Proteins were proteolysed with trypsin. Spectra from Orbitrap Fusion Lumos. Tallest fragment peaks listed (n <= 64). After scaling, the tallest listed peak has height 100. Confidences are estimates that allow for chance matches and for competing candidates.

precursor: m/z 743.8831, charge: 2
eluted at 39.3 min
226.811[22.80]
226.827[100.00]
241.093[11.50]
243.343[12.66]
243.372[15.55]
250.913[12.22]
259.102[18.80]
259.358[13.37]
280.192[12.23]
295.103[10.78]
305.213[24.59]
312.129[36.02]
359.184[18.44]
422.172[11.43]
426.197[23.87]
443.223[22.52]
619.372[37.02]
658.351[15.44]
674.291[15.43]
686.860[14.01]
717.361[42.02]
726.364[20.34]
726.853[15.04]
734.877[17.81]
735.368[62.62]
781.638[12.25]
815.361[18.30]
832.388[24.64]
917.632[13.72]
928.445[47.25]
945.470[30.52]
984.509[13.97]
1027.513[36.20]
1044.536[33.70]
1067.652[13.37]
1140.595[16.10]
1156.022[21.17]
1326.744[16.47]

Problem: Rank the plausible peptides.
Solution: NGSALVIDEAGRER, very high

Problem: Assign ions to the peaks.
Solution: 241.093 (b3-H2O), 259.102 (b3), 312.129 (b4-H2O), 426.197 (b5-NH3), 443.223 (b5), 658.351 (y12^2), 686.860 (y13^2), 717.361 (y6), 734.877 (prec-H2O^2), 735.368 (prec-NH3^2), 815.361 (y7-NH3), 832.388 (y7), 928.445 (y8-NH3), 945.470 (y8), 1044.536 (y9), 1140.595 (y10-NH3)

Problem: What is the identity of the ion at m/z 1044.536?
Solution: m/z 1044.536 corresponds to y9, i.e. the last 9 residues (VIDEAGRER), charge 1+.

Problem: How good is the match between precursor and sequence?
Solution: Calculation gives m/z 743.8841, hence an error of -1.3 ppm.